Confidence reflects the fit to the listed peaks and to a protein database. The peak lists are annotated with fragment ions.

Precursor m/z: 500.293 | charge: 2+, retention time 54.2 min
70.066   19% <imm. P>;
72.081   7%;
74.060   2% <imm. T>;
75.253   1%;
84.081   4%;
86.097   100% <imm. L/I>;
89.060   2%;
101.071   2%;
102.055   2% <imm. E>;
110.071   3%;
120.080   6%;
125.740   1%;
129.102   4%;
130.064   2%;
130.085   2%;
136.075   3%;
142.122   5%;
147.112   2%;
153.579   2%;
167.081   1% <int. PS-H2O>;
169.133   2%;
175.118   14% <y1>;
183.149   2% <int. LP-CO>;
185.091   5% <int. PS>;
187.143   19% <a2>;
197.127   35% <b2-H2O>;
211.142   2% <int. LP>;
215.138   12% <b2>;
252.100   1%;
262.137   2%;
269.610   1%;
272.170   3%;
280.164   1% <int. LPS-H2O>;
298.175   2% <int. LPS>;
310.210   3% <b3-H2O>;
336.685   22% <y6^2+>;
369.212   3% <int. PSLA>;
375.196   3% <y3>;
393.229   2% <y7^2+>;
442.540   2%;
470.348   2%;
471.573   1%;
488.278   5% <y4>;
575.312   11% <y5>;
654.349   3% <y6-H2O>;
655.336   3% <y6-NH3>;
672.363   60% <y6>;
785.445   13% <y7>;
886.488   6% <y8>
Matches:
* ITLPSLAER, secure
Modifications: none | Theoretical neutral mass: 998.5760 Da | Backbone bonds with an ion: 7 of 8 | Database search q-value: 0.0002 | Organism: Nitrospira moscoviensis | Neutral mass: 998.571 Da

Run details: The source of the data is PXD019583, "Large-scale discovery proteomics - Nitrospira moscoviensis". This sample is of Nitrospira moscoviensis origin. The protein sample was treated with trypsin for digestion. MS instrument: Q Exactive.